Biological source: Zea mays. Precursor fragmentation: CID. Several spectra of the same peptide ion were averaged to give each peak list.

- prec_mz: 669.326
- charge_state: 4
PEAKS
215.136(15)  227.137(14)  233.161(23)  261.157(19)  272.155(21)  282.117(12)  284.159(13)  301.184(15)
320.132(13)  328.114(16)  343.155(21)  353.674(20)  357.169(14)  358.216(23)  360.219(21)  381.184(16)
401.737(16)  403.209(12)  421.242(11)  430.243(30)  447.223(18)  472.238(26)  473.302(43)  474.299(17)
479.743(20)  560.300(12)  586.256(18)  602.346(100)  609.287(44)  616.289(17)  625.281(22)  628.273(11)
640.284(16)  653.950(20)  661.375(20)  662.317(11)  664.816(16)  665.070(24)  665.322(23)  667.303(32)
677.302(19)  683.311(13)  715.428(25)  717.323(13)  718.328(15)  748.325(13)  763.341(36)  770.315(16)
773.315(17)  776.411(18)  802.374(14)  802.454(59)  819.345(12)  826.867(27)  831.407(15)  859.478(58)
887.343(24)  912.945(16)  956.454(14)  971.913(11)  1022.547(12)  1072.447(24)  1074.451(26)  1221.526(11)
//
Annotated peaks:
360.219: y3 +NVK
473.302: y4 +L
602.346: y5 +E
715.428: y6 +L
358.216: y6(2+)
802.454: y7 +S
401.737: y7(2+)
859.478: y8 +G
430.243: y8(2+)
1022.547: y9 +Y
831.407: y15(2+)
912.945: y16(2+) +Y
956.454: y17(2+) +S
272.155: b3 +TAV
616.289: b6 +QDT
763.341: b7 +F
826.867: b15(2+)
421.242: y8-H2O(2+)
971.913: b18-NH3(2+)
664.816: parent-H2O(4+)
665.070: parent-NH3(4+)
282.117: GSH internal
343.155: VQD internal
357.169: ELN internal
381.184: GSHV internal
474.299: y4 13C
665.322: parent-NH3(4+) 13C
Call: TAVQDTFSYGSHVMQYGSLELNVK (99%)
Mods: none; Formula: C118H180N30O39S; Calculated monoisotopic mass: 2673.2745 Da; Intensity explained: 52%; Order taken from the database: T1-V3, Q4-T6, G10-Q15, N22-K24